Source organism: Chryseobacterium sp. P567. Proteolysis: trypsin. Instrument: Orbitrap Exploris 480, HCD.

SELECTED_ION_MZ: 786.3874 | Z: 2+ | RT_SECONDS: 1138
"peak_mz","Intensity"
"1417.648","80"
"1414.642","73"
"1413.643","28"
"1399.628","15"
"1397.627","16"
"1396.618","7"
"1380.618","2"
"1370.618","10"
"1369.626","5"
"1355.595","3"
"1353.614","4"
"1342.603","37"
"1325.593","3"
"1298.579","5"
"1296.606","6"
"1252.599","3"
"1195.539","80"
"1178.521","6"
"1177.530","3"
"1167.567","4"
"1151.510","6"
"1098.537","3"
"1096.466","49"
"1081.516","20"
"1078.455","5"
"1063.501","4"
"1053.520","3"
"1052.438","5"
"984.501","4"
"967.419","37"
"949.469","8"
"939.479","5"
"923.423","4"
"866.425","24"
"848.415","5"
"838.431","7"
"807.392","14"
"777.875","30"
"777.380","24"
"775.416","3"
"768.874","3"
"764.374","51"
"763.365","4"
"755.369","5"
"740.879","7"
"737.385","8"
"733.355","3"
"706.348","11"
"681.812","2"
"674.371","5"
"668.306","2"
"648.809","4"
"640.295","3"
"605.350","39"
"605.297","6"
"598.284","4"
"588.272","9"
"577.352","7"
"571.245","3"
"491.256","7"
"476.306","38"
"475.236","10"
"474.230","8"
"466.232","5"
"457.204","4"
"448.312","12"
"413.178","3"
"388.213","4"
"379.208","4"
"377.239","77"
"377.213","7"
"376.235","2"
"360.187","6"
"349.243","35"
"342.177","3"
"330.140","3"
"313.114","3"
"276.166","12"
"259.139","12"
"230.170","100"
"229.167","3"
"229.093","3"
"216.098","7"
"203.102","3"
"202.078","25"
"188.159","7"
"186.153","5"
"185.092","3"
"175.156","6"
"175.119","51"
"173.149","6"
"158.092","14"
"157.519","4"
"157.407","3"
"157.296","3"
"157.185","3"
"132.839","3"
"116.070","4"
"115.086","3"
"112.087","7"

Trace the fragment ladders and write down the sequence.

The 2+ precursor at m/z 786.3874 corresponds to a neutral mass of 1570.760 Da.

In the y series, reading runs from the C-terminus and begins at water plus a proton (19.018):
y1 175.119: +156.101 = R
y2 276.166: +101.047 = T
y3 377.213: +101.047 = T
y4 491.256: +114.043 = N
y5 605.297: +114.041 = N
y6 706.348: +101.051 = T
y7 807.392: +101.044 = T
y8 967.419: +160.027 = C(+57.02)
y9 1096.466: +129.047 = E
The gap from the last y ion to the whole peptide (MH+) is 475.30, which corresponds to possibly F + V, after taking off the terminal +229.16

For the b series, read from the N-terminus and start from a proton (1.007):
b1 377.239: +376.232 = F with the terminal +229.16
b2 476.306: +99.067 = V
b3 605.350: +129.044 = E
b5 866.425: +261.075 = possibly C(+57.02) + T, or M(+15.99) + N
b7 1081.516: +215.091 = possibly N + T, or Q + S
b9 1296.606: +215.090 = possibly N + T, or Q + S
How far from the last b ion to MH+ minus water? 257.15 = possibly R + T

The peptide matched here is (+229.16)-FVEC(+57.02)TTNNTTR; its mass is calculated as 1570.761 Da.

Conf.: confident
Explained peaks: 175.12 is y1; 276.17 is y2; 377.21 is y3; 491.26 is y4; 605.30 is y5; 706.35 is y6; 807.39 is y7; 967.42 is y8; 1096.47 is y9; 377.24 is b1; 476.31 is b2; 605.35 is b3; 866.43 is b5; 1081.52 is b7; 1296.61 is b9; 158.09 is y1-NH3; 259.14 is y2-NH3; 360.19 is y3-NH3; 474.23 is y4-NH3; 588.27 is y5-NH3; 1078.46 is y9-H2O; 848.42 is b5-H2O; 949.47 is b6-H2O; 1063.50 is b7-H2O; 1380.62 is b10-NH3; 349.24 is a1; 448.31 is a2; 577.35 is a3; 838.43 is a5; 1053.52 is a7; 777.38 is prec-H2O++; 777.88 is prec-NH3++; 185.09 is int(TT-H2O); 203.10 is int(TT); 216.10 is int(TN); 229.09 is int(NN); 330.14 is int(TNN); 112.09 is Imm-R-NH3; 230.17 is intact tag